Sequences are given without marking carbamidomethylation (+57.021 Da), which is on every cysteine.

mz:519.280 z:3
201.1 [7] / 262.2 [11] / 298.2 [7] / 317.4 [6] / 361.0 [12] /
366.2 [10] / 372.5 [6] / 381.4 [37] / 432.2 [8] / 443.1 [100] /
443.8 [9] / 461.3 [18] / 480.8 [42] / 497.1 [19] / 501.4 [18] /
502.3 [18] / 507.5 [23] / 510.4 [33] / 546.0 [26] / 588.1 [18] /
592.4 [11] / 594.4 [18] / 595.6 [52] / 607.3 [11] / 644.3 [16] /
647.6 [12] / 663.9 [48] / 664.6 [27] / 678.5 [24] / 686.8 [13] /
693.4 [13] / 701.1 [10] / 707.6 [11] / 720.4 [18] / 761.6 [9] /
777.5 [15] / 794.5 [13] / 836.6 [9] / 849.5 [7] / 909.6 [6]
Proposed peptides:
#1 K[+8.0142]ITDAGIEQMYIR[+10.0083] 99%
PTMs: a heavy SILAC label on K1 and a heavy SILAC label on R13
Theoretical neutral mass: 1554.8195 Da
Intensity explained: 23%
Bonds covered: 8 of 12
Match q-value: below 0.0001
Annotated peaks: y5++ (361.0); y3 (461.3); y8++ (510.4); y9++ (546.0); y4 (592.4); b6 (594.4); b12++ (686.8); b7 (707.6); y5 (720.4); b8 (836.6); y6 (849.5)

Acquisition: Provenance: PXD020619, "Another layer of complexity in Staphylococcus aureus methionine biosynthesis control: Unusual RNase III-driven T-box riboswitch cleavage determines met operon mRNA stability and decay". Organism: Staphylococcus aureus subsp. aureus str. Newman. Conditions of this sample: strain: Newman; material: cells; medium: chemically defined medium without methionine; treatment: methionine addition after methionine deprivation; dose: 10 mM methionine. The digesting enzyme was trypsin. Fragment masses are of low resolution, good to about 0.5 m/z.